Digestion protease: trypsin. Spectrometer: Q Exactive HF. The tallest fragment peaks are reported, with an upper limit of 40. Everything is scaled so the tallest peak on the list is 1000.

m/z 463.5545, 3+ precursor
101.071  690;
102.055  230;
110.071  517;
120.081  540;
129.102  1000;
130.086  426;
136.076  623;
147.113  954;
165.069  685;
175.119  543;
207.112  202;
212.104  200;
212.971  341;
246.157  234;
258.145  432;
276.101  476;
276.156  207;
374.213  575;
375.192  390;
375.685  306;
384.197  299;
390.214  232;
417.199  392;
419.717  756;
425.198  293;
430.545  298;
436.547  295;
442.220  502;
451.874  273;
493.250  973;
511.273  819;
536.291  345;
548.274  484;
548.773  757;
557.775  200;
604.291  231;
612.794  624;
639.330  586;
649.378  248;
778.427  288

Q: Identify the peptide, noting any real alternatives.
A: M(ox)QQFAQQHQAR [99%]

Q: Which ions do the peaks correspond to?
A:
- 101.071: imm. Q
- 110.071: imm. H
- 120.081: imm. F
- 175.119: y(1)
- 212.104: b(2)-CH4SO
- 246.157: y(2)
- 276.101: b(2)
- 374.213: y(3)
- 375.685: y(6)-NH3^2
- 384.197: y(6)^2
- 419.717: y(7)^2
- 442.220: p-CH4SO^3
- 493.250: y(8)^2
- 511.273: y(4)
- 548.773: y(9)-NH3^2
- 612.794: y(10)-NH3^2
- 639.330: y(5)

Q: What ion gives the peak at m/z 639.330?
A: It is y(5) at m/z 639.330: the last 5 residues (QHQAR), charge 1+.

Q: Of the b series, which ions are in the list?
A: b2.

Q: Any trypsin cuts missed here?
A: Zero.